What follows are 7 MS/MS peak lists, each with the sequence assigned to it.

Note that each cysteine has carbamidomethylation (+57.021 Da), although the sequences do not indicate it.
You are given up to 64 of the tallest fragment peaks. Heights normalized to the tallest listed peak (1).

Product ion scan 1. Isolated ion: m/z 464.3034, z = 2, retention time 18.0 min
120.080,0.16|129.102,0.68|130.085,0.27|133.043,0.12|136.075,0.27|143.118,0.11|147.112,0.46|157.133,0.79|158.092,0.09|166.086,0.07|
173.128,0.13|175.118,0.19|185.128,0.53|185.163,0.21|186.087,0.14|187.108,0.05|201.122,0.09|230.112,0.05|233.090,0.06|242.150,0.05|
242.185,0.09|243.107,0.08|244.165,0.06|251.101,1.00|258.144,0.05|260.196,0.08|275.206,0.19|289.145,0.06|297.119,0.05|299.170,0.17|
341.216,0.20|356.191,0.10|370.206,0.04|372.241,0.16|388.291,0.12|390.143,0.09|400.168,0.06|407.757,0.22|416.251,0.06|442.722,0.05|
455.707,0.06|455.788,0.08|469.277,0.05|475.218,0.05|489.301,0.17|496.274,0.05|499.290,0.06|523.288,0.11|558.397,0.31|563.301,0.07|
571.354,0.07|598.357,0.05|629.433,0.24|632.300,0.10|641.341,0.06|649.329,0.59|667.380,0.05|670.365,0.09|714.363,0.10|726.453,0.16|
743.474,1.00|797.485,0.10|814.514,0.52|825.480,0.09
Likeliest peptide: LANAGLLKK
Match probability: 99%
Modified residues: none
Monoisotopic mass: 926.5913 Da
Error: +1.0 ppm
Residues the ladder does not order: G5-L6
Ions assigned:
120.080,0.16 unassigned|129.102,0.68 y1-H2O|130.085,0.27 y1-NH3|133.043,0.12 unassigned|136.075,0.27 unassigned|143.118,0.11 unassigned|147.112,0.46 y1|157.133,0.79 a2|158.092,0.09 int. AN-CO|166.086,0.07 unassigned|
173.128,0.13 unassigned|175.118,0.19 unassigned|185.128,0.53 b2|185.163,0.21 unassigned|186.087,0.14 int. AN|187.108,0.05 unassigned|201.122,0.09 unassigned|230.112,0.05 unassigned|233.090,0.06 unassigned|242.150,0.05 int. AGL|
242.185,0.09 int. LK|243.107,0.08 int. NAG|244.165,0.06 unassigned|251.101,1.00 unassigned|258.144,0.05 unassigned|260.196,0.08 unassigned|275.206,0.19 y2|289.145,0.06 unassigned|297.119,0.05 unassigned|299.170,0.17 b3|
341.216,0.20 unassigned|356.191,0.10 int. NAGL|370.206,0.04 b4|372.241,0.16 y7^2|388.291,0.12 y3|390.143,0.09 unassigned|400.168,0.06 unassigned|407.757,0.22 y8^2|416.251,0.06 unassigned|442.722,0.05 unassigned|
455.707,0.06 unassigned|455.788,0.08 p-NH3^2|469.277,0.05 unassigned|475.218,0.05 unassigned|489.301,0.17 unassigned|496.274,0.05 unassigned|499.290,0.06 unassigned|523.288,0.11 b6-NH3|558.397,0.31 y5|563.301,0.07 unassigned|
571.354,0.07 unassigned|598.357,0.05 unassigned|629.433,0.24 y6|632.300,0.10 unassigned|641.341,0.06 unassigned|649.329,0.59 unassigned|667.380,0.05 unassigned|670.365,0.09 unassigned|714.363,0.10 unassigned|726.453,0.16 y7-NH3|
743.474,1.00 y7|797.485,0.10 y8-NH3|814.514,0.52 y8|825.480,0.09 unassigned

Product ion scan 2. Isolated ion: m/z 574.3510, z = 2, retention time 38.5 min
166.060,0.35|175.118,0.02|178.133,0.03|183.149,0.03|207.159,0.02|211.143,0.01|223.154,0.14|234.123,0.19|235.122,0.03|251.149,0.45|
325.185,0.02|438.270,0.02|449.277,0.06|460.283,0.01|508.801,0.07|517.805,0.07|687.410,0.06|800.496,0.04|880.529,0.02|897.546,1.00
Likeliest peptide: IHPINLLTAR
Match probability: 99%
Modified residues: none
Monoisotopic mass: 1146.6873 Da
Error: +0.1 ppm
Residues the ladder does not order: N5-L6, L7-A9
Ions assigned:
166.060,0.35 unassigned|175.118,0.02 y1|178.133,0.03 unassigned|183.149,0.03 int. PI-CO|207.159,0.02 unassigned|211.143,0.01 int. PI|223.154,0.14 a2|234.123,0.19 unassigned|235.122,0.03 unassigned|251.149,0.45 b2|
325.185,0.02 int. PIN|438.270,0.02 int. PINL|449.277,0.06 y8^2|460.283,0.01 y4|508.801,0.07 y9-H2O^2|517.805,0.07 y9^2|687.410,0.06 y6|800.496,0.04 y7|880.529,0.02 unassigned|897.546,1.00 y8

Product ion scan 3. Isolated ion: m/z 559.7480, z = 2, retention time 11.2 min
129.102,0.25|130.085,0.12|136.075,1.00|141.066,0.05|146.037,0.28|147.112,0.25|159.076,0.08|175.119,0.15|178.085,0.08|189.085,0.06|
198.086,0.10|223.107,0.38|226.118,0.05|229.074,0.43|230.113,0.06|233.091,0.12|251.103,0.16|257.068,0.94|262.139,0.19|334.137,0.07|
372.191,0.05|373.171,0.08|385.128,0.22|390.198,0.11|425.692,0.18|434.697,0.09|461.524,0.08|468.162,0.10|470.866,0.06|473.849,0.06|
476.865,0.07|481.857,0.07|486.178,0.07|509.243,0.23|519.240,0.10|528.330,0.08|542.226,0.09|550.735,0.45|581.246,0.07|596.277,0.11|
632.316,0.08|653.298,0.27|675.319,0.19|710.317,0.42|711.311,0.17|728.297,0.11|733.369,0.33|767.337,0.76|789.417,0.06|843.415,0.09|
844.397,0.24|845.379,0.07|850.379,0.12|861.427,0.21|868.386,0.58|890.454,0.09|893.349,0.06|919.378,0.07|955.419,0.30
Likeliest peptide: YSTGGGSGGGYR
Match probability: 99%
Modified residues: none
Monoisotopic mass: 1117.4789 Da
Error: +2.3 ppm
Residues the ladder does not order: G8-Y11
Ions assigned:
129.102,0.25 unassigned|130.085,0.12 unassigned|136.075,1.00 imm(Y)|141.066,0.05 int. TG-H2O|146.037,0.28 unassigned|147.112,0.25 unassigned|159.076,0.08 int. TG|175.119,0.15 y1|178.085,0.08 unassigned|189.085,0.06 int. ST|
198.086,0.10 unassigned|223.107,0.38 a2|226.118,0.05 unassigned|229.074,0.43 unassigned|230.113,0.06 unassigned|233.091,0.12 b2-H2O|251.103,0.16 b2|257.068,0.94 unassigned|262.139,0.19 unassigned|334.137,0.07 b3-H2O|
372.191,0.05 unassigned|373.171,0.08 unassigned|385.128,0.22 unassigned|390.198,0.11 unassigned|425.692,0.18 y10-H2O^2|434.697,0.09 y10^2|461.524,0.08 unassigned|468.162,0.10 unassigned|470.866,0.06 unassigned|473.849,0.06 unassigned|
476.865,0.07 unassigned|481.857,0.07 unassigned|486.178,0.07 unassigned|509.243,0.23 y5|519.240,0.10 unassigned|528.330,0.08 unassigned|542.226,0.09 unassigned|550.735,0.45 p-H2O^2|581.246,0.07 unassigned|596.277,0.11 y6|
632.316,0.08 unassigned|653.298,0.27 y7|675.319,0.19 unassigned|710.317,0.42 y8|711.311,0.17 unassigned|728.297,0.11 unassigned|733.369,0.33 unassigned|767.337,0.76 y9|789.417,0.06 unassigned|843.415,0.09 unassigned|
844.397,0.24 unassigned|845.379,0.07 unassigned|850.379,0.12 y10-H2O|861.427,0.21 unassigned|868.386,0.58 y10|890.454,0.09 unassigned|893.349,0.06 unassigned|919.378,0.07 unassigned|955.419,0.30 y11

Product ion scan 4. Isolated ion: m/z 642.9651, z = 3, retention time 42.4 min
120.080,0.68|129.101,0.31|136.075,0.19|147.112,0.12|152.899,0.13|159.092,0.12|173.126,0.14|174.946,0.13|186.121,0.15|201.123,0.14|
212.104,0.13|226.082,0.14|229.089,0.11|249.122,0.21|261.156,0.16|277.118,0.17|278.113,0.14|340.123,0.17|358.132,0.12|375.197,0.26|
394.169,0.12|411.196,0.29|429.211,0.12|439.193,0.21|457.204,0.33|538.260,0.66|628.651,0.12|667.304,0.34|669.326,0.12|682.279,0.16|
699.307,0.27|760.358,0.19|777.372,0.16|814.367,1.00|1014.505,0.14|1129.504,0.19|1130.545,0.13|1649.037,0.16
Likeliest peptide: ENNVQNVDSIFEYNNK
Match probability: 99%
Modified residues: none
Monoisotopic mass: 1925.8755 Da
Error: -1.1 ppm
Residues the ladder does not order: E1-N3, Q5-N6, S9-I10
Ions assigned:
120.080,0.68 imm(F)|129.101,0.31 y1-H2O|136.075,0.19 imm(Y)|147.112,0.12 y1|152.899,0.13 unassigned|159.092,0.12 unassigned|173.126,0.14 int. SI-CO|174.946,0.13 unassigned|186.121,0.15 unassigned|201.123,0.14 int. SI|
212.104,0.13 unassigned|226.082,0.14 b2-H2O|229.089,0.11 unassigned|249.122,0.21 int. FE-CO|261.156,0.16 y2|277.118,0.17 int. FE|278.113,0.14 int. YN|340.123,0.17 b3-H2O|358.132,0.12 b3|375.197,0.26 y3|
394.169,0.12 unassigned|411.196,0.29 unassigned|429.211,0.12 a4|439.193,0.21 b4-H2O|457.204,0.33 b4|538.260,0.66 y4|628.651,0.12 unassigned|667.304,0.34 y5|669.326,0.12 unassigned|682.279,0.16 b6-NH3|
699.307,0.27 b6|760.358,0.19 unassigned|777.372,0.16 unassigned|814.367,1.00 y6|1014.505,0.14 y8|1129.504,0.19 y9|1130.545,0.13 unassigned|1649.037,0.16 unassigned

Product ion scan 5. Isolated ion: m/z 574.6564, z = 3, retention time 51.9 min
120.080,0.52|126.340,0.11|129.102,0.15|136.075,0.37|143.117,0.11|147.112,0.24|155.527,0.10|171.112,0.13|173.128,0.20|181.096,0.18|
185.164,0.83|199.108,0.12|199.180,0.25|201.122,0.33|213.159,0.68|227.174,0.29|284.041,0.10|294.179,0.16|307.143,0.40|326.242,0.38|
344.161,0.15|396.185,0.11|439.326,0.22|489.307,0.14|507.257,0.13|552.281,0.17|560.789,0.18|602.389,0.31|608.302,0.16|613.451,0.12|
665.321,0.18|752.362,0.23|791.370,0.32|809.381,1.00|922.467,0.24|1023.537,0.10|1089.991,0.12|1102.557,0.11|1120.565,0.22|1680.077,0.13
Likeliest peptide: VLLLYPTIGSGTTVCK
Match probability: 99%
Modified residues: only the fixed ones
Monoisotopic mass: 1720.9433 Da
Error: +2.3 ppm
Residues the ladder does not order: V1-L2, P6-T7, T13-V14
Ions assigned:
120.080,0.52 unassigned|126.340,0.11 unassigned|129.102,0.15 y1-H2O|136.075,0.37 imm(Y)|143.117,0.11 int. IG-CO|147.112,0.24 y1|155.527,0.10 unassigned|171.112,0.13 int. IG|173.128,0.20 int. TV-CO|181.096,0.18 int. PT-H2O|
185.164,0.83 a2|199.108,0.12 int. PT|199.180,0.25 int. LL-CO|201.122,0.33 int. TV|213.159,0.68 b2|227.174,0.29 int. LL|284.041,0.10 unassigned|294.179,0.16 unassigned|307.143,0.40 y2|326.242,0.38 b3|
344.161,0.15 unassigned|396.185,0.11 y8-H2O^2|439.326,0.22 b4|489.307,0.14 unassigned|507.257,0.13 y4|552.281,0.17 unassigned|560.789,0.18 y11^2|602.389,0.31 b5|608.302,0.16 y5|613.451,0.12 unassigned|
665.321,0.18 y6|752.362,0.23 y7|791.370,0.32 y8-H2O|809.381,1.00 y8|922.467,0.24 y9|1023.537,0.10 unassigned|1089.991,0.12 unassigned|1102.557,0.11 y11-H2O|1120.565,0.22 y11|1680.077,0.13 unassigned

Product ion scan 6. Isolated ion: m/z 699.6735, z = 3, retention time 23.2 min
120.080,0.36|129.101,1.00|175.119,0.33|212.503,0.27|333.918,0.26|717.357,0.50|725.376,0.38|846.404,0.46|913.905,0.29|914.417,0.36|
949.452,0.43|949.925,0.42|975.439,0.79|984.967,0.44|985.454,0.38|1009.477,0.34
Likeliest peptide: KAAATCFASTIEEGNQKDR
Match probability: 90%
Modified residues: only the fixed ones
Monoisotopic mass: 2095.9957 Da
Error: +1.4 ppm
Residues the ladder does not order: A4-T10, G14-D18
Ions assigned:
120.080,0.36 imm(F)|129.101,1.00 unassigned|175.119,0.33 y1|212.503,0.27 unassigned|333.918,0.26 unassigned|717.357,0.50 y6|725.376,0.38 unassigned|846.404,0.46 y7|913.905,0.29 y16^2|914.417,0.36 unassigned|
949.452,0.43 y17^2|949.925,0.42 unassigned|975.439,0.79 y8|984.967,0.44 y18^2|985.454,0.38 unassigned|1009.477,0.34 b10

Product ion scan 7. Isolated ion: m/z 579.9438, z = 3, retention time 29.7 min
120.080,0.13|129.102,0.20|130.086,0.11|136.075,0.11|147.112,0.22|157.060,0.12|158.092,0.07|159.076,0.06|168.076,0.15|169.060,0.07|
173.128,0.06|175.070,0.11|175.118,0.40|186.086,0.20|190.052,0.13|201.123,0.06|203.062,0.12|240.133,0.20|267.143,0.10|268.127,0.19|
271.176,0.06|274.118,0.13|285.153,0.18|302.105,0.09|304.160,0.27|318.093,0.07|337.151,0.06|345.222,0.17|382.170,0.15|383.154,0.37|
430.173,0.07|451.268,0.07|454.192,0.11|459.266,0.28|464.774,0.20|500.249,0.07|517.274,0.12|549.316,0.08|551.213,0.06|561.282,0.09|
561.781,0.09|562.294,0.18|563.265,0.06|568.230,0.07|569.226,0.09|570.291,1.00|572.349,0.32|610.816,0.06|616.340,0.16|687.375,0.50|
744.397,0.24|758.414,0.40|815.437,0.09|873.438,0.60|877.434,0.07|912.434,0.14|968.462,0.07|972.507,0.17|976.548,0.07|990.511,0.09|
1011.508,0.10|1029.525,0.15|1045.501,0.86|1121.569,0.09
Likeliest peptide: SDDSIVMLNTEEKEK
Match probability: 90%
Modified residues: none
Monoisotopic mass: 1736.8138 Da
Error: -2.5 ppm
Residues the ladder does not order: S1-D3, S4-I5, N9-E14
Ions assigned:
120.080,0.13 unassigned|129.102,0.20 y1-H2O|130.086,0.11 y1-NH3|136.075,0.11 unassigned|147.112,0.22 y1|157.060,0.12 unassigned|158.092,0.07 unassigned|159.076,0.06 unassigned|168.076,0.15 unassigned|169.060,0.07 unassigned|
173.128,0.06 unassigned|175.070,0.11 a2|175.118,0.40 unassigned|186.086,0.20 unassigned|190.052,0.13 unassigned|201.123,0.06 unassigned|203.062,0.12 unassigned|240.133,0.20 unassigned|267.143,0.10 unassigned|268.127,0.19 unassigned|
271.176,0.06 unassigned|274.118,0.13 unassigned|285.153,0.18 unassigned|302.105,0.09 unassigned|304.160,0.27 unassigned|318.093,0.07 b3|337.151,0.06 unassigned|345.222,0.17 unassigned|382.170,0.15 unassigned|383.154,0.37 unassigned|
430.173,0.07 unassigned|451.268,0.07 unassigned|454.192,0.11 unassigned|459.266,0.28 unassigned|464.774,0.20 unassigned|500.249,0.07 unassigned|517.274,0.12 unassigned|549.316,0.08 unassigned|551.213,0.06 unassigned|561.282,0.09 y9^2|
561.781,0.09 y9^2 M+1|562.294,0.18 unassigned|563.265,0.06 unassigned|568.230,0.07 unassigned|569.226,0.09 unassigned|570.291,1.00 unassigned|572.349,0.32 unassigned|610.816,0.06 y10^2|616.340,0.16 unassigned|687.375,0.50 unassigned|
744.397,0.24 unassigned|758.414,0.40 unassigned|815.437,0.09 unassigned|873.438,0.60 unassigned|877.434,0.07 y7|912.434,0.14 unassigned|968.462,0.07 unassigned|972.507,0.17 y8-H2O|976.548,0.07 unassigned|990.511,0.09 y8|
1011.508,0.10 unassigned|1029.525,0.15 unassigned|1045.501,0.86 unassigned|1121.569,0.09 y9

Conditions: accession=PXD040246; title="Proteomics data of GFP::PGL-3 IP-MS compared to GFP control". Taxonomy: Caenorhabditis elegans. The sample: material: embryos; treatment: heat stress (26 °C); extract: GFP-Trap immunoprecipitation. The peptides come from proteins digested with trypsin. Tandem mass spectra were obtained on Orbitrap Exploris 480 by means of HCD fragmentation.